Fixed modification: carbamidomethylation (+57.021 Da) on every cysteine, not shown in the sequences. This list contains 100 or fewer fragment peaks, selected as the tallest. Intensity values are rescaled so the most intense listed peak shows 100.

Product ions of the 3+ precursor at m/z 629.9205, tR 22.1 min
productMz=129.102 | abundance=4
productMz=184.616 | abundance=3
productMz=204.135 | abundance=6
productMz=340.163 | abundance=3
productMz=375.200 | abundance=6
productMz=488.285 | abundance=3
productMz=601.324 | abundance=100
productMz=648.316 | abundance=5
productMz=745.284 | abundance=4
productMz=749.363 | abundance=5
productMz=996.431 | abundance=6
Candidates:
  QGENGQMM(+15.99)SCTCLGNGK (confidence 0.50)
  QGENGQM(+15.99)MSCTCLGNGK (confidence 0.35)
Neutral mass: 1886.740 Da
Matched peaks (first sequence): 204.135 is y2, 375.200 is y4, 488.285 is y5, 648.316 is y6, 749.363 is y7, 996.431 is y9, 129.102 is y1-18

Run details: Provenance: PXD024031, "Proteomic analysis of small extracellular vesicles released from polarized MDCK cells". The biological source of the sample is Canis lupus familiaris. Conditions of this sample: strain: MDCK; material: small extracellular vesicles (100,000 g pellet) from conditioned medium; medium: culture medium without fetal bovine serum. Proteolysis: trypsin. Which instrument? Q Exactive.